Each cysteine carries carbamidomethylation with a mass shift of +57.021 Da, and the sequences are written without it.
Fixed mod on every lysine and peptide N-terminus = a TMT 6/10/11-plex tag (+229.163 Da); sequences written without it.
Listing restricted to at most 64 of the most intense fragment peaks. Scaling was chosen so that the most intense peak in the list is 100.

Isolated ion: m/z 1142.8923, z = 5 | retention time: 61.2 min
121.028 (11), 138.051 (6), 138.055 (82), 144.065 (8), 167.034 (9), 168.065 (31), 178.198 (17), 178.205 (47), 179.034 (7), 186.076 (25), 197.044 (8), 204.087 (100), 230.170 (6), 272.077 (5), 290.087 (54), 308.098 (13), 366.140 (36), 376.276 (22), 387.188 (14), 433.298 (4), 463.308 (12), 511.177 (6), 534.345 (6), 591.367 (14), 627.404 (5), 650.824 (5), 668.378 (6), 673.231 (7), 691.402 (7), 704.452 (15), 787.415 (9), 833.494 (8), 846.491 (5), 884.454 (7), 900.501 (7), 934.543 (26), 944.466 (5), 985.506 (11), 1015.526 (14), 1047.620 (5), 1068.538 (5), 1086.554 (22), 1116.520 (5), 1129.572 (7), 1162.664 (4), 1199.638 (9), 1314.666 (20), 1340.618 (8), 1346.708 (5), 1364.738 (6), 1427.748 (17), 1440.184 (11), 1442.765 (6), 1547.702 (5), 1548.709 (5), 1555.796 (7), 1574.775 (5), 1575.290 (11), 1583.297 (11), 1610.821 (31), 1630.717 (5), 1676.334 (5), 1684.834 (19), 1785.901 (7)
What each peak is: no assignments
Interpretation: no confident match
Measured neutral mass: 5709.425 Da

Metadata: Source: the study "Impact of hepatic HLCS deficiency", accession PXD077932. This sample is of Mus musculus origin. Conditions of this sample: run type: fraction series; material: liver; genotype: Hlcs floxed; time: 24 h fasted; tmt mix: eGFP-injected control and iCre-injected Hlcs liver knockout; fraction: 22. The protein sample was treated with trypsin for digestion. The measurements used Orbitrap Fusion Lumos as the mass spectrometer and HCD for fragmentation.